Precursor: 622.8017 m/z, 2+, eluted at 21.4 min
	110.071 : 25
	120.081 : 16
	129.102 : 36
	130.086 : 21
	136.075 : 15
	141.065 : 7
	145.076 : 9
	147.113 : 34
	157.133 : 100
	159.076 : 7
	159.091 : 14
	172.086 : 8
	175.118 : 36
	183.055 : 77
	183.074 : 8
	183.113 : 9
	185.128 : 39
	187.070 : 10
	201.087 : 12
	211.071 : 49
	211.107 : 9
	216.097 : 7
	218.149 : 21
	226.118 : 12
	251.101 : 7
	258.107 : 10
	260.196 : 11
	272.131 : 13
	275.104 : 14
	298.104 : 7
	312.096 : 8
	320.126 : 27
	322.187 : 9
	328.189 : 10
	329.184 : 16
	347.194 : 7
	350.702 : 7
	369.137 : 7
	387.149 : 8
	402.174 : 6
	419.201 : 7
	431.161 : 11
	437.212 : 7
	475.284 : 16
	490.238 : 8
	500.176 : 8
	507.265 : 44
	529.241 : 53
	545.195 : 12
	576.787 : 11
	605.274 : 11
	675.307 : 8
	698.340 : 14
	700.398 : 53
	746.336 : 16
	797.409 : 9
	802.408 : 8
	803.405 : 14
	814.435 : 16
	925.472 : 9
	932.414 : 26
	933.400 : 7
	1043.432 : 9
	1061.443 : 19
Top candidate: [Acetyl]-MEQNPQSQLK [very strong]
Modified residues: acetylation on the N-terminus
Theoretical neutral mass: 1243.5867 Da
Explained intensity: 22%
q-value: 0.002
Measured neutral mass: 1243.589 Da
Labelled peaks: {"y1": 147.113, "y2": 260.196, "y4": 475.284, "y6": 700.398, "y6++": 350.702, "y7": 814.435, "b3": 431.161, "b4": 545.195, "y1-H2O": 129.102, "y1-NH3": 130.086, "y7-NH3": 797.409, "y8-NH3": 925.472, "a2": 275.104}

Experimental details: Cleavage enzyme: trypsin. Acquisition: HCD on Q Exactive.